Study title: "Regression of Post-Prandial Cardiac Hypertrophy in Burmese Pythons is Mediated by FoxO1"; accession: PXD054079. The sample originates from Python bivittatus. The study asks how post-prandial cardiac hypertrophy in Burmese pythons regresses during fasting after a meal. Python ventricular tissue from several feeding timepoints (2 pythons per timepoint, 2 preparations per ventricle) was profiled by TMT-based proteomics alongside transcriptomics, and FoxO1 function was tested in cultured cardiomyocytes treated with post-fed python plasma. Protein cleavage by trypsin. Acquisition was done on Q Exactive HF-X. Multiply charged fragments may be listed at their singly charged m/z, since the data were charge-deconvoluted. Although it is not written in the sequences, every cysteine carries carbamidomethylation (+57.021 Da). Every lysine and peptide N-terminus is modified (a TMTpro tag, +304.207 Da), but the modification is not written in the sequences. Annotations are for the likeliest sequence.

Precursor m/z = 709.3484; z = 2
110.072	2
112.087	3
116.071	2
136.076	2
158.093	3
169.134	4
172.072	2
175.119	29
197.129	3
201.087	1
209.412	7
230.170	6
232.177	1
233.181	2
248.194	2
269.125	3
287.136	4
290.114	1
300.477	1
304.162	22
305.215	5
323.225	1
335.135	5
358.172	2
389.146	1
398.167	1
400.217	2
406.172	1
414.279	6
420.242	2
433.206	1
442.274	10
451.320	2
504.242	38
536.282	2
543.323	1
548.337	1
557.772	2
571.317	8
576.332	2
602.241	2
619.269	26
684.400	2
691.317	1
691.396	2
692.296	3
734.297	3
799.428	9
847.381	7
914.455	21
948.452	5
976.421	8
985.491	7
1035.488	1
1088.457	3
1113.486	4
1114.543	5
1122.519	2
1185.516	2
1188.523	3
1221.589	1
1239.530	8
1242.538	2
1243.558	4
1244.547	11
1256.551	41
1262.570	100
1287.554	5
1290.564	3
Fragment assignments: y4 = 504.24, y1 = 175.12, y5 = 619.27, y2 = 304.16, b5 = 914.46, b1 = 442.27, b4 = 799.43, y8 = 976.42, b2 = 571.32, b6 = 985.49, y7 = 847.38, a1 = 414.28, b7 = 1114.54, intact tag = 305.22, y2-NH3 = 287.14, y1-NH3 = 158.09, immonium R-NH3 = 112.09, y6 = 734.30, immonium H = 110.07, b3 = 684.40, b7²⁺ = 557.77, b4²⁺ = 400.22, y5-NH3 = 602.24, internal-AE = 201.09, y3 = 433.21, a2 = 543.32
Putative peptide: HELDDAEER (99%)
Chemical formula: C52[13C]7H93N15[15N]2O23
Monoisotopic mass: 1416.6806 Da
Error: +1.2 ppm
Explained intensity: 47%
Measured neutral mass: 1416.682 Da
Cleavage: one end was not made by the enzyme
Order taken from the database: none